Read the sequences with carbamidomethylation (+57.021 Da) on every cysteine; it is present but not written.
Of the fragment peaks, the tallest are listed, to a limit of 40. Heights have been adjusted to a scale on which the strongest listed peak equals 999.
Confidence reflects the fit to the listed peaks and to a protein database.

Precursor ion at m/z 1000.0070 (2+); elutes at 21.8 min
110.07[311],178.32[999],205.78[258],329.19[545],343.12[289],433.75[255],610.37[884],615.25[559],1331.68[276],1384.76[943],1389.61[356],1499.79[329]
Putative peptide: TNFHDPSNTYVIPAIPGR (0.60)
Measured neutral mass: 1997.999 Da
Peak annotations: Imm-H at 110.07, y3 at 329.19, y6 at 610.37, b5 at 615.25, y13 at 1384.76, y14 at 1499.79

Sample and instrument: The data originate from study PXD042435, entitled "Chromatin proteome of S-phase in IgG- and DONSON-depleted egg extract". organism=Xenopus laevis. Experimental condition: material: egg extract replicating chromatin; fraction: band 05. The digest was prepared with trypsin. Spectrometer: Orbitrap Fusion Lumos.